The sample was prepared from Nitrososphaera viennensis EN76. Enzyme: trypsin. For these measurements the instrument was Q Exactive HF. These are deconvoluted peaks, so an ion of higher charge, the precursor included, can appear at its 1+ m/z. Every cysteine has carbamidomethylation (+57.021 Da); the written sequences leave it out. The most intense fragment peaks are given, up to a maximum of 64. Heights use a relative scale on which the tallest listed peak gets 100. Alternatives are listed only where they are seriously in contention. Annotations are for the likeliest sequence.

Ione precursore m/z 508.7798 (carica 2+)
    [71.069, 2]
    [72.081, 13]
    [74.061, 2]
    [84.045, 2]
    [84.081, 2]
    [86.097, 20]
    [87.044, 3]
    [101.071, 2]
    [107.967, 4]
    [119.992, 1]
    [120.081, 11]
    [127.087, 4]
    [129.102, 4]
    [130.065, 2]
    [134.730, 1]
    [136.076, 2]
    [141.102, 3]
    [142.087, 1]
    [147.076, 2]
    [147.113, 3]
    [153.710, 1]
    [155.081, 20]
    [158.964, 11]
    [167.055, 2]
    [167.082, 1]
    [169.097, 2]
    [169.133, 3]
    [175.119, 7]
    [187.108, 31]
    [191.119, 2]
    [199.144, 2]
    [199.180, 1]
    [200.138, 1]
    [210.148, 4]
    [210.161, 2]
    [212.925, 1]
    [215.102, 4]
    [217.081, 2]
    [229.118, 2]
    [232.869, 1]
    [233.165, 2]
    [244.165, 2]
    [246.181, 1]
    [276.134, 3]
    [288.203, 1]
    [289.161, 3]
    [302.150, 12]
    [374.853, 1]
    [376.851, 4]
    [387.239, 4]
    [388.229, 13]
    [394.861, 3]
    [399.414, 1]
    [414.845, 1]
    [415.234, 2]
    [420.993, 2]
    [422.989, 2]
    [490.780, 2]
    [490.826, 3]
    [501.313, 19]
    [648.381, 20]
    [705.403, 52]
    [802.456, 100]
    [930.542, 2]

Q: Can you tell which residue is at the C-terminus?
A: That is arginine (R).

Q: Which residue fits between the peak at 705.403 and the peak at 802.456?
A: Measured gap 97.053 versus residue mass 97.053: a match to proline (P).

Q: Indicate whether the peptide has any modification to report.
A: Modifications to report: none.

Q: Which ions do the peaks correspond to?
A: {"72.081": "imm. V", "86.097": "imm. L/I", "120.081": "imm. F", "127.087": "internal PG-CO", "155.081": "internal PG", "175.119": "y1", "187.108": "a2", "215.102": "b2", "289.161": "y2", "302.150": "internal PGF", "388.229": "y3", "415.234": "internal PGFI", "501.313": "y4", "648.381": "y5", "705.403": "y6", "802.456": "y7"}

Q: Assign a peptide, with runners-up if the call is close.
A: DVPGFIVNR
Assignment confidence: very strong, 99%

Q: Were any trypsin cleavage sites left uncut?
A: There are none.

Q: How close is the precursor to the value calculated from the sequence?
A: m/z (calc) = 508.7798; error = 0.0 ppm.

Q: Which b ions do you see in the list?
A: b2.